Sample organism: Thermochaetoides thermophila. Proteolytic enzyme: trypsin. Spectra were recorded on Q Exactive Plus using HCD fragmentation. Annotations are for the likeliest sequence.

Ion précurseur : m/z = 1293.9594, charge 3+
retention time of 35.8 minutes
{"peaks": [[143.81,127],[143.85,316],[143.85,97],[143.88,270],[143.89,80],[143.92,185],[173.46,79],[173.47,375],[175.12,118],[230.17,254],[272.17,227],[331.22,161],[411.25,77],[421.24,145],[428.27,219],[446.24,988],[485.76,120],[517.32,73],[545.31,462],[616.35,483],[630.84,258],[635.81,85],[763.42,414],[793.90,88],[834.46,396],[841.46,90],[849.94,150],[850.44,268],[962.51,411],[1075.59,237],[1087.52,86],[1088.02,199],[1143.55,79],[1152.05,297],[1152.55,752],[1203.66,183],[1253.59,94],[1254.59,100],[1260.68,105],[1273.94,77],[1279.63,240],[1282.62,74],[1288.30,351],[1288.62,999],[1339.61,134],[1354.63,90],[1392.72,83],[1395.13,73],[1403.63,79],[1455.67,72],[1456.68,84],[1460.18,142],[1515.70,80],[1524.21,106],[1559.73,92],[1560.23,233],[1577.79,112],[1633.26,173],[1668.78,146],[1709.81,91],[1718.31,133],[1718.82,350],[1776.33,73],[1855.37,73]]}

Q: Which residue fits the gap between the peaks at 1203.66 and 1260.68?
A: Delta = 57.02; match: glycine (G) (residue mass 57.02).

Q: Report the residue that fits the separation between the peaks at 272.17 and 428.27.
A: The gap equals 156.10 and corresponds to arginine (R), which has a residue mass of 156.10.

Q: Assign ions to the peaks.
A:
  175.12 y1
  230.17 cleaved tag
  272.17 y2
  331.22 b1
  411.25 y3-17
  421.24 y7(2+)
  428.27 y3
  446.24 b2
  485.76 y8(2+)
  517.32 a3
  545.31 b3
  616.35 b4
  635.81 y11(2+)
  763.42 b5
  834.46 b6
  841.46 y7
  849.94 y15(2+)
  850.44 y15(2+) 13C
  962.51 b7
  1075.59 b8
  1087.52 y19(2+)
  1088.02 y19(2+) 13C
  1152.05 y20(2+)
  1152.55 y20(2+) 13C
  1203.66 b9
  1253.59 y11-17
  1254.59 y11-17 13C
  1260.68 b10
  1354.63 y12-17
  1455.67 y13-17
  1456.68 y13-17 13C
  1577.79 b13

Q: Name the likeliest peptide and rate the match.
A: (+229.16)-TDVAFAQLQGMADEVSC(+57.02)ELLTTGNEEANVERPR
Estimated confidence: 0.99

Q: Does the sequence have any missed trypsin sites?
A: Zero missed sites.

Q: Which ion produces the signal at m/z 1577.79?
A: m/z 1577.79, ion b13, the first 13 residues (TDVAFAQLQGMAD), charge 1+.

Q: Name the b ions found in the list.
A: b1, b2, b3, b4, b5, b6, b7, b8, b9, b10 and b13.

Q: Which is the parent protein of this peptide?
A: Proline dehydrogenase (CTHT_0074640, G0SI62, Chaetomium thermophilum), residues 301 to 333.